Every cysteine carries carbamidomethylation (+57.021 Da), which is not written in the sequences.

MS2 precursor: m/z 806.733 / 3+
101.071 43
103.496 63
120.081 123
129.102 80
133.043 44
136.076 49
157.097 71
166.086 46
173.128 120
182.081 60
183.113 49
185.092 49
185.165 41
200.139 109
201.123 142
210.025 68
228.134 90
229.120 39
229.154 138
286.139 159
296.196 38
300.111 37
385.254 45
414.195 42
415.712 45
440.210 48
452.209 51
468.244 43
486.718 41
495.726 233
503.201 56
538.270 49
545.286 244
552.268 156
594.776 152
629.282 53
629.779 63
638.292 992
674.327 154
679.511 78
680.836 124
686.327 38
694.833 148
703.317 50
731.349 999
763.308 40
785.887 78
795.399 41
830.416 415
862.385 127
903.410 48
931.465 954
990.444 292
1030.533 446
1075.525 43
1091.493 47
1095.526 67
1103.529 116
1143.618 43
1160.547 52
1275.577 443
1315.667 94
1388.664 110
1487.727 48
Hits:
#1 SPCFRDVQIGDIVTVGECRPL: 0.99
Elemental formula: C103H168N30O33S2
Theoretical neutral mass: 2417.1832 Da
Backbone bonds with an ion: 14 of 20
Species: Homo sapiens
Observed mass: 2417.177 Da
Order not shown by the fragments: S1-P2, C3-V7, P20-L21
Marked peaks:
731.35: y6
638.29: b11²⁺
931.47: y8
1030.53: y9
1275.58: b11
830.42: y7
990.44: b8
545.29: y4
495.73: b8²⁺
286.14: int IGD
552.27: b9²⁺
674.33: y5
694.83: b12²⁺
201.12: int VT
229.15: y2
862.39: b7
120.08: immonium F
173.13: int VT-CO
1103.53: b9
1388.66: b12
200.14: int VQ-CO
1315.67: y12
228.13: int VQ
785.89: b14-H2O²⁺
157.10: a2
1095.53: b19²⁺
629.78: b11-NH3²⁺
503.20: int GECR
629.28: b11-H2O²⁺
1160.55: b10
183.11: int VT-H2O
185.09: b2
1487.73: b13
415.71: y7²⁺
385.25: y3
133.04: immonium C(cam)
101.07: immonium Q
1143.62: y10
414.20: int QIGD
486.72: b8-H2O²⁺
229.12: int DI

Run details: Sample: Homo sapiens. Sample details: material: prefrontal cortex, sarkosyl-insoluble filament extract; clinical group: FTLD-TDP type C; extract: sarkosyl-insoluble, chymotrypsin digest; fraction: 1. The digestion used chymotrypsin. The instrument was Q Exactive Plus, and the fragmentation method was HCD.